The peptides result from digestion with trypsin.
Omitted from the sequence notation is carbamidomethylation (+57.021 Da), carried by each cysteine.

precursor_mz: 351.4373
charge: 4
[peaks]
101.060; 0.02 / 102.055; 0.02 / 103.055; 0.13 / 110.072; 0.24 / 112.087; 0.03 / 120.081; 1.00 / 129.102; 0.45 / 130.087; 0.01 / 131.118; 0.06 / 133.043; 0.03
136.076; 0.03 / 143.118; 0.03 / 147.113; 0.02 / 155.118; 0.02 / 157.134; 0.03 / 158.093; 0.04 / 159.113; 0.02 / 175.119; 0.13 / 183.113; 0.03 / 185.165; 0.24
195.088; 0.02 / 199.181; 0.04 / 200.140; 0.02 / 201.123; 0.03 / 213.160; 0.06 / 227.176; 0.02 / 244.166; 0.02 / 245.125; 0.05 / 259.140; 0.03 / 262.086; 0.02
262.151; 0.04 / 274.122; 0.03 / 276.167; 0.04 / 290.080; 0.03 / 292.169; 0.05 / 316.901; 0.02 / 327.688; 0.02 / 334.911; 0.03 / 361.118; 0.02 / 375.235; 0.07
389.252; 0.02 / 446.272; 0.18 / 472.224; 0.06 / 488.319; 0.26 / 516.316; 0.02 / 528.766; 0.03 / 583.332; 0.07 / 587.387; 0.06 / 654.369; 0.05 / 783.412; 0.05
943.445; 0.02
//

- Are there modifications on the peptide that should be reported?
  Modifications to report: none.

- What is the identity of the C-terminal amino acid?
  Arginine, i.e. R.

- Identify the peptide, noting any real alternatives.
  FAKLCEAHGITR
Conf.: 0.99

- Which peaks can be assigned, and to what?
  {"y1": 175.119, "y2": 276.167, "y3": 389.252, "y4": 446.272, "y5": 583.332, "y5(2+)": 292.169, "y6": 654.369, "y6(2+)": 327.688, "y7": 783.412, "y8": 943.445, "y8(2+)": 472.224, "y9(2+)": 528.766, "y1-17": 158.093, "y2-17": 259.140, "int HG": 195.088, "int AK": 200.140, "int CE-28": 262.086, "int LC": 274.122, "int CE": 290.080, "int CEA": 361.118, "imm E": 102.055, "imm H": 110.072, "imm R-17": 112.087, "imm F": 120.081, "imm C(cam)": 133.043}